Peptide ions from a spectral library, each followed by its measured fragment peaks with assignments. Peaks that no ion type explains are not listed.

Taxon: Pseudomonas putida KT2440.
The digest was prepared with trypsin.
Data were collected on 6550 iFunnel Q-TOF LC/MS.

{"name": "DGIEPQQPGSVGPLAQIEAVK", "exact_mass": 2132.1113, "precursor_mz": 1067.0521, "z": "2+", "msms": [[859.971, 999, "y17(2+)"], [1365.770, 634, "y14"], [768.354, 622, "b7"], [354.178, 619, "internal-PQQ"], [246.177, 302, "y2"], [317.217, 301, "y3"], [1025.592, 269, "y10"], [86.096, 214, "imm. L/I"], [1058.554, 193, "p-17(2+)"], [446.257, 172, "y4"], [201.084, 159, "internal-EA"], [559.338, 139, "y5"], [924.500, 130, "y18(2+)"], [1108.527, 120, "b11"], [865.398, 117, "b8"], [751.330, 105, "b7-17"], [740.355, 104, "a7"], [286.137, 99, "b3"], [747.420, 92, "y15(2+)"], [851.469, 81, "y17-17(2+)"], [1090.515, 81, "b11-18"], [1124.652, 77, "y11"], [258.145, 74, "a3"], [687.399, 72, "y6"], [1347.740, 70, "y14-18"], [1476.786, 69, "y15-17"], [1211.698, 62, "y12"]]}
Probability correct: 0.99